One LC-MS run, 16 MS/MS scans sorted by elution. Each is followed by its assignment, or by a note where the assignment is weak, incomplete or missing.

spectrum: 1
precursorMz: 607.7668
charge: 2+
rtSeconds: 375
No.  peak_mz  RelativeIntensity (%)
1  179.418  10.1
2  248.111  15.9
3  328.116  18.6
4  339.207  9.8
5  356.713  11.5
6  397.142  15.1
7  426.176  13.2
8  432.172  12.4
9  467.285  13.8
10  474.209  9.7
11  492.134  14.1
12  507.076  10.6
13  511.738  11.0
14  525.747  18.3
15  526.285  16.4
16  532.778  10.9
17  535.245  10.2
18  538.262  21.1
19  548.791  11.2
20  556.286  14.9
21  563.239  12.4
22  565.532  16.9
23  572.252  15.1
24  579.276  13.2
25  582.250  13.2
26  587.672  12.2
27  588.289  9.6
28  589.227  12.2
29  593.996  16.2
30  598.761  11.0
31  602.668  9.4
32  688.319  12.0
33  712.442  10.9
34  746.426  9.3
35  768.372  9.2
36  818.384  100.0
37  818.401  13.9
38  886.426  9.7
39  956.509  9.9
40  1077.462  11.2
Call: HGSDPGGMETRA (prob. 90%)
Chemical formula: C47H75N17O19S
Bonds covered: 3 of 11
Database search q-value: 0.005
Protein: Glutaryl-CoA dehydrogenase, mitochondrial (Gcdh, Q60759)
Fragment annotation: 818.38 [y8] | 1077.46 [y11] | 397.14 [b4] | 563.24 [b11++] | 598.76 [prec-H2O++]

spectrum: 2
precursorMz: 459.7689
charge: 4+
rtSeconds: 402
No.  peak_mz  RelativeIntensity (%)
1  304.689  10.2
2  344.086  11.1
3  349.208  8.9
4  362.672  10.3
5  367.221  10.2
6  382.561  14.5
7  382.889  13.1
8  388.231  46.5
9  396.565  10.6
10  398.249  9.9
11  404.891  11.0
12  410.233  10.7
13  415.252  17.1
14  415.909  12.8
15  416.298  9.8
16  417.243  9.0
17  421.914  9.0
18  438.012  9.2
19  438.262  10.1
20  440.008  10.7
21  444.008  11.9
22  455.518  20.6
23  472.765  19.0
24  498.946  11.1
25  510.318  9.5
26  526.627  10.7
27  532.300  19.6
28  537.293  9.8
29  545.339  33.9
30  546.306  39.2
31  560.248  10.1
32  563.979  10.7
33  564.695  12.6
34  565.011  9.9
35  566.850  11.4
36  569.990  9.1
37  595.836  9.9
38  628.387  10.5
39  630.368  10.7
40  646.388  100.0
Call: SGKRKSGKDFVTERLK (prob. 90%)
Chemical formula: C79H138N26O24
Bonds covered: 7 of 15
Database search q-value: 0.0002
Protein: Phosphomevalonate kinase (Pmvk, Q9D1G2)
Fragment annotation: 416.30 [y3] | 545.34 [y4] | 646.39 [y5] | 415.25 [b8++] | 472.77 [b9++] | 546.31 [b10++] | 595.84 [b11++] | 563.98 [b15+++] | 537.29 [b10-H2O++]

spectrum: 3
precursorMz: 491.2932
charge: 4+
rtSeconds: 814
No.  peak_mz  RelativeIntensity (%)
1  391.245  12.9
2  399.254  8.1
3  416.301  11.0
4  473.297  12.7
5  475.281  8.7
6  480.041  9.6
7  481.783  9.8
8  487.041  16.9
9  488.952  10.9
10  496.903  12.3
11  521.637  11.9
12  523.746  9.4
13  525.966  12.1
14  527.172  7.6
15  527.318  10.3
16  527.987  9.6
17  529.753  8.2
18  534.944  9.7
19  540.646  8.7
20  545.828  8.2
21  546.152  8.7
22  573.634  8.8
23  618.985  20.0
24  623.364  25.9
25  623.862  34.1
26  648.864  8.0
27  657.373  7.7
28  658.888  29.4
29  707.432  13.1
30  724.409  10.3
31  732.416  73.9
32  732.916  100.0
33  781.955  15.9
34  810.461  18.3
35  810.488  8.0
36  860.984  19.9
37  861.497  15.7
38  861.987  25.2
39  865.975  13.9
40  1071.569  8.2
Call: KLTGVFAPRPSTGPHKLR (prob. 90%)
Chemical formula: C89H148N28O22
Bonds covered: 8 of 17
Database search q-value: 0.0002
Protein: Small ribosomal subunit protein eS4 (Rps4x, P62702)
Fragment annotation: 416.30 [y3] | 707.43 [y6] | 623.36 [y11++] | 658.89 [y12++] | 732.42 [y13++] | 781.96 [y14++] | 521.64 [y14+++] | 810.46 [y15++] | 540.65 [y15+++] | 860.98 [y16++] | 487.04 [prec-NH3++++] | 623.86 [y11++ isotope] | 732.92 [y13++ isotope]

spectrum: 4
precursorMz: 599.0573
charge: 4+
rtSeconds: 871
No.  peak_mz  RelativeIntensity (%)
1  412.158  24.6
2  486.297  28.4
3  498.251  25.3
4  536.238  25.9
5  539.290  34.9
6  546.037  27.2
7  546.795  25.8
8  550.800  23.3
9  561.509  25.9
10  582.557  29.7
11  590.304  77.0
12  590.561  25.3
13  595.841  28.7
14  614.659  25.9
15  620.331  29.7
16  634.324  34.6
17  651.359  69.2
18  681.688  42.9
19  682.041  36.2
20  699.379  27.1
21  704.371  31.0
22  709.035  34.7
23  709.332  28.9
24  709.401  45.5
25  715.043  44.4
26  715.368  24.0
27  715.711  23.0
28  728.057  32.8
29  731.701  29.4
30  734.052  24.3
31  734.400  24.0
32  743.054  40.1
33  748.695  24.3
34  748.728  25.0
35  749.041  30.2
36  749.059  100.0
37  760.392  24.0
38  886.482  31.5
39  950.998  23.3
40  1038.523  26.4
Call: DKGDKKTITVSQDEGVRPSTTM (prob. 60%)
Fragment annotation: 536.24 [y5] | 886.48 [b8] | 651.36 [b12++] | 715.04 [b20+++] | 748.73 [b21+++] | 1038.52 [y19-NH3++]

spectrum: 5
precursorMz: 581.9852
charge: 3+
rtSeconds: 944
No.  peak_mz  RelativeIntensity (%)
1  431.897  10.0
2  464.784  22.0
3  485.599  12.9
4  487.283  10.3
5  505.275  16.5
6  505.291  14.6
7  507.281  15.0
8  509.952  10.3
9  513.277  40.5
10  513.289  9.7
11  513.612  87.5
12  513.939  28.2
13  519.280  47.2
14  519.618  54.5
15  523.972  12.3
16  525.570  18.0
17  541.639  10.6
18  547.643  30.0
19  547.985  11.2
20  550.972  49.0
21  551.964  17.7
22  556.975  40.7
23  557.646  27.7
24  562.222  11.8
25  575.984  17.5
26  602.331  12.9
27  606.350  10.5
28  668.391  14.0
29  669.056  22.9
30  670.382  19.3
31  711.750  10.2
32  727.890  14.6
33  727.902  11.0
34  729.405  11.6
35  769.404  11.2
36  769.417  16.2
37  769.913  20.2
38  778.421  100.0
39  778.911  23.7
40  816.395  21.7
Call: SSIKANAKKPWQDTLG (prob. 90%)
Chemical formula: C77H126N22O24
Bonds covered: 6 of 15
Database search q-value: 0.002
Protein: Mitochondrial inner membrane protein OXA1L (Oxa1l, Q8BGA9)
Fragment annotation: 816.40 [y7] | 487.28 [b5] | 464.78 [b9++] | 606.35 [b11++] | 670.38 [b12++] | 727.89 [b13++] | 778.42 [b14++] | 769.40 [b14-H2O++] | 769.91 [b14-NH3++] | 575.98 [prec-H2O+++]

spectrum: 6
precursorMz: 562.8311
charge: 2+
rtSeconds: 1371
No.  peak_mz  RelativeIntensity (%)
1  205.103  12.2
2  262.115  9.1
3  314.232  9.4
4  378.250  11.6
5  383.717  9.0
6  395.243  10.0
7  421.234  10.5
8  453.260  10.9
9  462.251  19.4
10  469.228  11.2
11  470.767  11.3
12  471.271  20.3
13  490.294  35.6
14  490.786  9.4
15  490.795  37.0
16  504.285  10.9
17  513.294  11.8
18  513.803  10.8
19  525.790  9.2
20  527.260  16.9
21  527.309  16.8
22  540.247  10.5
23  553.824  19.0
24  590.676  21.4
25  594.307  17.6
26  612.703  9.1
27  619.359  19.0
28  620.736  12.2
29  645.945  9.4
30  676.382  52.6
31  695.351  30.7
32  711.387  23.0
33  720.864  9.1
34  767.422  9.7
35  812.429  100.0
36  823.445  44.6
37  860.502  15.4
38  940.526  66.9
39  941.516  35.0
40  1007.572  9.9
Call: AIKTKNFGFV (prob. 99%)
Chemical formula: C54H85N13O13
Bonds covered: 6 of 9
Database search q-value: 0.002
Protein: E3 ubiquitin-protein ligase UBR5 (Ubr5, Q80TP3)
Fragment annotation: 711.39 [y6] | 812.43 [y7] | 940.53 [y8] | 470.77 [y8++] | 527.31 [y9++] | 860.50 [b8] | 1007.57 [b9] | 504.29 [b9++] | 462.25 [y8-NH3++] | 553.82 [prec-H2O++]

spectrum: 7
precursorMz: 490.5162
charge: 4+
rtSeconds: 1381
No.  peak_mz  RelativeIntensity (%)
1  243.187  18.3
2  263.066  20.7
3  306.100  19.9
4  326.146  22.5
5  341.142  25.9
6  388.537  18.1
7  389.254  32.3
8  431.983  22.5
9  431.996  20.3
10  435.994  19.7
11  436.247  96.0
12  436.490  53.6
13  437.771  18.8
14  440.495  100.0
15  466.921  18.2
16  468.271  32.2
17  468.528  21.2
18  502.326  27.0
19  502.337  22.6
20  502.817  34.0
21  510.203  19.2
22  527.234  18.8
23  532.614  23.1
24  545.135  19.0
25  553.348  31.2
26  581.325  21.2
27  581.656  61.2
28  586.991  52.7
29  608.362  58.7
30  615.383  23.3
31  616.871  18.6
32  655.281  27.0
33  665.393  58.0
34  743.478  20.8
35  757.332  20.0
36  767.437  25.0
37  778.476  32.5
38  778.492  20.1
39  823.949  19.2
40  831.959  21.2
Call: EAPENWQTPKIYLKNK (prob. 90%)
Chemical formula: C90H139N23O26
Bonds covered: 7 of 15
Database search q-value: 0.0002
Protein: Small ribosomal subunit protein mS38 (Aurkaip1, Q9DCJ7)
Fragment annotation: 389.25 [y3] | 502.34 [y4] | 665.39 [y5] | 778.48 [y6] | 502.33 [y8++] | 616.87 [y10++] | 586.99 [y14+++] | 440.50 [y14++++] | 608.36 [y10-NH3++] | 743.48 [internal PKIYLK]

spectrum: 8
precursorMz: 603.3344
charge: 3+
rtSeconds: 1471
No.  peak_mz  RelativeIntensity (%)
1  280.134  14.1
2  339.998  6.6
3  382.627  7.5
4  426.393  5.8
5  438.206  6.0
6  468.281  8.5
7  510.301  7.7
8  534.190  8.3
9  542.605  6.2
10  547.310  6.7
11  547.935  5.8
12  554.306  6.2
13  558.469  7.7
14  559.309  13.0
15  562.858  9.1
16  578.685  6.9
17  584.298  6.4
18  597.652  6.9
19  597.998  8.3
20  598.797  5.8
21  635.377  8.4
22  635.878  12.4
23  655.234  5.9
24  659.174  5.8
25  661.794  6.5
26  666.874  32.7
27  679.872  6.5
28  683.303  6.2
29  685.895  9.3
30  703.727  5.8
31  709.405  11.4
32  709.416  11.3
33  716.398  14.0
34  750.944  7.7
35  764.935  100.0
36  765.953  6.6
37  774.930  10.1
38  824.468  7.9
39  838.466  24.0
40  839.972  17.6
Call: GTTPGKGGQKHLGLPVFN (prob. 60%)
Fragment annotation: 280.13 [y2] | 774.93 [y15++] | 666.87 [b14++] | 764.94 [b16++] | 838.47 [b17++] | 597.65 [prec-NH3+++]

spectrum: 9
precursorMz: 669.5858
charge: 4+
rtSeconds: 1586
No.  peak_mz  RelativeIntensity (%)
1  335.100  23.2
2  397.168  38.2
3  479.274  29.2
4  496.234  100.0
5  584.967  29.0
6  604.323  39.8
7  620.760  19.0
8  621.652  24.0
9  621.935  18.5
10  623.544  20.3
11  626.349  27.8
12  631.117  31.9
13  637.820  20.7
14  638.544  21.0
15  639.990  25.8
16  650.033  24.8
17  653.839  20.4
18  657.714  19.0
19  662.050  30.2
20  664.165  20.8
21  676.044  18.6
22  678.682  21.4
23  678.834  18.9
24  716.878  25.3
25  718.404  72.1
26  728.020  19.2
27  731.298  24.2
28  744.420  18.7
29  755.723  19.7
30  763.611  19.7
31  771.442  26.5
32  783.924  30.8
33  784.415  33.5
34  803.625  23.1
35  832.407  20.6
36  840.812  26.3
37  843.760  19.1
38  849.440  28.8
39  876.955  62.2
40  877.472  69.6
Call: AGHMVPSDQGEMALKMM[+15.9949]KLVTKQE (prob. 50%); or AGHMVPSDQGEMALKM[+15.9949]MKLVTKQE (prob. 40%)
The peaks do not settle the modification site.
Protein: Retinoid-inducible serine carboxypeptidase (Scpep1, Q920A5)
Fragment annotation (top candidate): 604.32 [y5] | 626.35 [y10++] | 718.40 [y12++] | 479.27 [y12+++] | 783.92 [y13++] | 876.96 [y15++] | 584.97 [y15+++] | 397.17 [b4] | 496.23 [b5] | 620.76 [b12++]

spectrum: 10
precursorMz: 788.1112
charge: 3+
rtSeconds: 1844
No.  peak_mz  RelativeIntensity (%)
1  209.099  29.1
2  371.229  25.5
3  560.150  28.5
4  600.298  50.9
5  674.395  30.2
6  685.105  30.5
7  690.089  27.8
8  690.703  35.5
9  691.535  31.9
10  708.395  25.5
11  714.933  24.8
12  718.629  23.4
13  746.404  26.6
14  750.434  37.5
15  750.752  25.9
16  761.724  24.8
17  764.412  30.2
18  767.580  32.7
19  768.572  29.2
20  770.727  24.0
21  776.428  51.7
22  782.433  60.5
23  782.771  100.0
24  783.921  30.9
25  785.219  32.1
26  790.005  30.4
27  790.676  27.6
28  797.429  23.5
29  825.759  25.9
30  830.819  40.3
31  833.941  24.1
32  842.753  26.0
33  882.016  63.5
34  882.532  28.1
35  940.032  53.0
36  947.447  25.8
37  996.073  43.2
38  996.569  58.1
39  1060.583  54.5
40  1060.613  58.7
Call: NKELDPVQKLFVDKIREYK (prob. 60%)
Fragment annotation: 708.40 [y5] | 882.02 [y14++] | 996.07 [y16++] | 1060.58 [y17++] | 600.30 [b5] | 782.43 [prec-NH3+++] | 371.23 [internal KEL] | 782.77 [prec-NH3+++ isotope] | 996.57 [y16++ isotope]

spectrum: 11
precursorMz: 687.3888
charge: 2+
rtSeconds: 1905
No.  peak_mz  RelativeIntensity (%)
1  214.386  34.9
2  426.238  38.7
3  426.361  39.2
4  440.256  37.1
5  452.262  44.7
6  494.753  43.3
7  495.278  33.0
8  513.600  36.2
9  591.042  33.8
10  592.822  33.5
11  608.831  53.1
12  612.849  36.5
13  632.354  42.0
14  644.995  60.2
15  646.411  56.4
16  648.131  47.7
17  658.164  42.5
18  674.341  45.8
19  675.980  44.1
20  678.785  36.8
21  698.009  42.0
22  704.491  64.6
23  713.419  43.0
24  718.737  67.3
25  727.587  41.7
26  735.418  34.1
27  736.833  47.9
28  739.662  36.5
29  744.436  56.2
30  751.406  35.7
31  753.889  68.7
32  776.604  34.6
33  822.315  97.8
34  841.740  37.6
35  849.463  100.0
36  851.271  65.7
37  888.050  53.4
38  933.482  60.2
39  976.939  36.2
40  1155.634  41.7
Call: PAVASVPKELYLS (prob. 90%)
Chemical formula: C64H104N14O19
Bonds covered: 4 of 12
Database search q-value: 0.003
Protein: Ubiquitin carboxyl-terminal hydrolase 8 (Usp8, Q80U87)
Fragment annotation: 495.28 [y4] | 849.46 [y7] | 426.24 [b5] | 440.26 [b9++] | 1155.63 [b11]

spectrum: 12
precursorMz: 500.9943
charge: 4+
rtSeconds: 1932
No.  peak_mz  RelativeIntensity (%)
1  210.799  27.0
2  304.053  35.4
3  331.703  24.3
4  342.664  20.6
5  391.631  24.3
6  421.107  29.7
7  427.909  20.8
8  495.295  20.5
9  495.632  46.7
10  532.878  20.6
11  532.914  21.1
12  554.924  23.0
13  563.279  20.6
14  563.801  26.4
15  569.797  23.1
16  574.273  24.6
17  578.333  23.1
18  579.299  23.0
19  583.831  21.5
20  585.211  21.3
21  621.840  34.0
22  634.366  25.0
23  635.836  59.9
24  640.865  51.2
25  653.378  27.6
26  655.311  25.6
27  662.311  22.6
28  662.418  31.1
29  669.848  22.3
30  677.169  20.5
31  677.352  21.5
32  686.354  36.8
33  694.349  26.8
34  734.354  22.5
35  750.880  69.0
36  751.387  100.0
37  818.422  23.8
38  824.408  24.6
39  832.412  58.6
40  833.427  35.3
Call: QFRKTHPDIFTEYFGD (prob. 90%)
Chemical formula: C93H129N23O27
Bonds covered: 4 of 15
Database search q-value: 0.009
Protein: DEP domain-containing protein 7 (Depdc7, Q91WS7)
Fragment annotation: 635.84 [b10++] | 686.35 [b11++] | 750.88 [b12++] | 832.41 [b13++] | 677.35 [b11-H2O++] | 751.39 [b12++ isotope]

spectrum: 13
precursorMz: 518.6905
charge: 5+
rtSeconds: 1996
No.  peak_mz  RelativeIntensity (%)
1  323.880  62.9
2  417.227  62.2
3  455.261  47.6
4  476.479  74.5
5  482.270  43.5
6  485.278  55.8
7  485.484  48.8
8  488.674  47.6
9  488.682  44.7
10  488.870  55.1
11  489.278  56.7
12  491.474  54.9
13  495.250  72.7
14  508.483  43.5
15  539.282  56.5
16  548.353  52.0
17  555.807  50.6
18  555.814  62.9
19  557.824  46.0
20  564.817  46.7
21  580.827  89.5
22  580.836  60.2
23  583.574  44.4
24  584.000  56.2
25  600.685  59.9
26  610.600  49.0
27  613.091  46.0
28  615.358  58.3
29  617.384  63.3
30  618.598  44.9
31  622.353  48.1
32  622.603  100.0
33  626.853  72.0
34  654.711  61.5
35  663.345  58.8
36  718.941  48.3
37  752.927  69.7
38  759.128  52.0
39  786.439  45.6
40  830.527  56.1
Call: unassigned

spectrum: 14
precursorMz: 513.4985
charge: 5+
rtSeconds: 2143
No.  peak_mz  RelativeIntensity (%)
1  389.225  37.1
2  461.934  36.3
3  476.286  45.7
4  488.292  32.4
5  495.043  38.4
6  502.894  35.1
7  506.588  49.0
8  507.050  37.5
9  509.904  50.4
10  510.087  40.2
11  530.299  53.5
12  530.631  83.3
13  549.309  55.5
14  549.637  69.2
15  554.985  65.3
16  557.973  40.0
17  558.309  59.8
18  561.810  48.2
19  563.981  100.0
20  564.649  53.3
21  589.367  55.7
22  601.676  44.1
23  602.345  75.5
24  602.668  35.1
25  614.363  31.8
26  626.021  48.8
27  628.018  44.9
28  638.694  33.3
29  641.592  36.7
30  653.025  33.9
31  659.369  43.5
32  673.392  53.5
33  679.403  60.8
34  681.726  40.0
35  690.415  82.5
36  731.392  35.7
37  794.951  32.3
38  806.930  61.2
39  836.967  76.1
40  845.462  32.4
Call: RILDRERFAQVFGTLATLKNSK (prob. 90%)
Chemical formula: C114H191N35O32
Bonds covered: 6 of 21
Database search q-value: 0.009
Protein: Transmembrane protein 186 (Tmem186, Q9CR76)
Fragment annotation: 476.29 [y4] | 589.37 [y5] | 690.42 [y6] | 488.29 [y9++] | 794.95 [b13++] | 530.30 [b13+++] | 845.46 [b14++] | 563.98 [b14+++] | 601.68 [b15+++] | 673.39 [y6-NH3] | 836.97 [b14-NH3++] | 509.90 [prec-H2O^5] | 510.09 [prec-NH3^5] | 530.63 [b13+++ isotope]

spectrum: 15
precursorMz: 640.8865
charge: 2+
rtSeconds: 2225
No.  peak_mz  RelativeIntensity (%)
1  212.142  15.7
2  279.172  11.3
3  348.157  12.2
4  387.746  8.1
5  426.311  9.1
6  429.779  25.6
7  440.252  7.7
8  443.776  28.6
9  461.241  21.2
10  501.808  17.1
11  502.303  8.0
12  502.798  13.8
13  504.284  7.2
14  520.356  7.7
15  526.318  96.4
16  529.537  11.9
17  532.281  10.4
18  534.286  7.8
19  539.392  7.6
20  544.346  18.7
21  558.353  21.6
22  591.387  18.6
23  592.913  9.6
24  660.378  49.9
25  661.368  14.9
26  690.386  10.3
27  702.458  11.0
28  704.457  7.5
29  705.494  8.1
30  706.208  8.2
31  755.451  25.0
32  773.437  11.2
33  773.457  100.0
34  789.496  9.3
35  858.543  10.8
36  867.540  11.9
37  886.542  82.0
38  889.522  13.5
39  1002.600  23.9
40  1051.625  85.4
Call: TKPSYLAKLIF (prob. 99%)
Chemical formula: C63H101N13O15
Bonds covered: 7 of 10
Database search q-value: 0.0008
Protein: Ras GTPase-activating-like protein IQGAP2 (Iqgap2, Q3UQ44)
Fragment annotation: 279.17 [y2] | 520.36 [y4] | 591.39 [y5] | 867.54 [y7] | 1051.63 [y9] | 526.32 [y9++] | 690.39 [b6] | 889.52 [b8] | 1002.60 [b9] | 501.81 [b9++] | 558.35 [b10++] | 212.14 [b2-H2O] | 348.16 [internal PSY] | 426.31 [internal LAKL] | 461.24 [internal PSYL] | 532.28 [internal PSYLA] | 660.38 [internal PSYLAK]

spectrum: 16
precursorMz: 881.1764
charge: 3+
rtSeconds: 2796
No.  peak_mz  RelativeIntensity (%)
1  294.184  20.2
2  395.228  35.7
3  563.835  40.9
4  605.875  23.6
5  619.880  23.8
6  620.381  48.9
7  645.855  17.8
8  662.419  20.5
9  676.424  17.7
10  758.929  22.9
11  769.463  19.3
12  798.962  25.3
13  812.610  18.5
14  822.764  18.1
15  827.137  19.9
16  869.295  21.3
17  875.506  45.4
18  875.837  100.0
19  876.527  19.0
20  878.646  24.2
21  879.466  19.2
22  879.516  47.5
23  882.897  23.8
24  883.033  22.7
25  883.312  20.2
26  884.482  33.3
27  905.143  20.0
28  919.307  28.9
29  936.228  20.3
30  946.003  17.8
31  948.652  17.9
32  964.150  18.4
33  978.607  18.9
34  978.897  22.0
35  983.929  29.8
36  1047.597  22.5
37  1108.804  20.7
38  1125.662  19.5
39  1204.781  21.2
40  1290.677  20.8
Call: GLTERVLDKILIENPKQWLTFK (prob. 90%)
Chemical formula: C123H201N31O33
Bonds covered: 8 of 21
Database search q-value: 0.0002
Protein: N-acetyltaurine hydrolase (Pter, Q60866)
Fragment annotation: 294.18 [y2] | 395.23 [y3] | 1047.60 [y8] | 1290.68 [y10] | 645.86 [y10++] | 758.93 [y12++] | 879.52 [y14++] | 769.46 [b7] | 884.48 [b8] | 1125.66 [b10] | 619.88 [b11++] | 676.42 [b12++] | 875.51 [prec-NH3+++] | 875.84 [prec-NH3+++ isotope]

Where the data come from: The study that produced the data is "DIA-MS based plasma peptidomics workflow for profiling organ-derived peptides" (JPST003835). The sample under study is from Mus musculus. Sample conditions: material: liver; extract: endogenous peptide extract. Which protease was used? None; the peptides were measured undigested. The instrument in this experiment was timsTOF HT.